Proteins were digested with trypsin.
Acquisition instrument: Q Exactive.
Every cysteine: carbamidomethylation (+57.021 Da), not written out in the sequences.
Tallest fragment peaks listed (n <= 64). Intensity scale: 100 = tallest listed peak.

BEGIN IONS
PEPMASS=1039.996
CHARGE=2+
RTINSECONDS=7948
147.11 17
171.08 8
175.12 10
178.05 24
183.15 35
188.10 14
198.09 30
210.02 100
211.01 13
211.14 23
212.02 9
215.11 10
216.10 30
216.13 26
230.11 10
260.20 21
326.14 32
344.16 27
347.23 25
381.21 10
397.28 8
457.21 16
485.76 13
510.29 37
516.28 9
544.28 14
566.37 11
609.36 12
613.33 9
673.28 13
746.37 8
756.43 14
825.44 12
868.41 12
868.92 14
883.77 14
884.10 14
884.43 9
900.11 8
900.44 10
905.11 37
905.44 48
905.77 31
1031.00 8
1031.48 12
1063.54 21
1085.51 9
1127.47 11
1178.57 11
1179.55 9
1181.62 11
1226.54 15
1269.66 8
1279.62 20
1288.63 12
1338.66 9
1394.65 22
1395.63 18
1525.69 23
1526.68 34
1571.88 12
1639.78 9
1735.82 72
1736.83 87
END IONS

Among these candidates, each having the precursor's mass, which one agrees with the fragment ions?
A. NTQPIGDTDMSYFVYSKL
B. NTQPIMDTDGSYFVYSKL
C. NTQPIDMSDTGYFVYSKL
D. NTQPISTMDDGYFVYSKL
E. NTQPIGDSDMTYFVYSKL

B fits best.

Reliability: 0.99
Peaks accounted for: [(260.20, "y2"), (347.23, "y3"), (510.29, "y4"), (609.36, "y5"), (756.43, "y6"), (1063.54, "y9"), (1178.57, "y10"), (1279.62, "y11"), (1394.65, "y12"), (1525.69, "y13"), (1735.82, "y15"), (868.41, "y15²⁺"), (216.10, "b2"), (344.16, "b3"), (198.09, "b2-H2O"), (326.14, "b3-H2O"), (188.10, "a2"), (1031.48, "precursor-NH3²⁺"), (457.21, "int. PIMD"), (673.28, "int. PIMDTD"), (1526.68, "y13+i"), (1736.83, "y15+i")]